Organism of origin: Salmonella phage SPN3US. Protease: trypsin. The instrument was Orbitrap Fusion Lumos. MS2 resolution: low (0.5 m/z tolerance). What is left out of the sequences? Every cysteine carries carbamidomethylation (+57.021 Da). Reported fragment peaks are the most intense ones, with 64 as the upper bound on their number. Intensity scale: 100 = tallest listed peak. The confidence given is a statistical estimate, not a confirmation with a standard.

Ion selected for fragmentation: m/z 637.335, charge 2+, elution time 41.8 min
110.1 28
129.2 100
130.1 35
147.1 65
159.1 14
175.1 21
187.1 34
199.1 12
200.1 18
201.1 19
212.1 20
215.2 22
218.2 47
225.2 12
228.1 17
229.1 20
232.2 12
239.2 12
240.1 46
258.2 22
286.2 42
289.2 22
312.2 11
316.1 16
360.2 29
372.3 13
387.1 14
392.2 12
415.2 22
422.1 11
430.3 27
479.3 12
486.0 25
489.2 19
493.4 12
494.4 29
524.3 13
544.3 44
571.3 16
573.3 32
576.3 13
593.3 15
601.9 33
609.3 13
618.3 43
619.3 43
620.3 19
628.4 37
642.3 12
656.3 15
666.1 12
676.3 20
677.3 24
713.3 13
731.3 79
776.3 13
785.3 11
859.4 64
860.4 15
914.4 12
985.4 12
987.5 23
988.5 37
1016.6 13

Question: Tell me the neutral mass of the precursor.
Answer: 1272.655 Da, i.e. (m/z − 1.00728) × 2.

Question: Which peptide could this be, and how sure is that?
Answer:
1) ADVEKLEEAAAK - confident, 99%

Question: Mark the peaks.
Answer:
147.1  y1
218.2  y2
289.2  y3
360.2  y4
489.2  y5
618.3  y6
731.3  y7
859.4  y8
430.3  y8++
988.5  y9
544.3  y10++
601.9  y11++
187.1  b2
286.2  b3
415.2  b4
656.3  b6
785.3  b7
914.4  b8
985.4  b9
493.4  b9++
129.2  y1-H2O
200.1  y2-H2O
201.1  y2-NH3
713.3  y7-H2O
159.1  a2
258.2  a3
387.1  a4
628.4  parent-H2O++
860.4  y8 isotope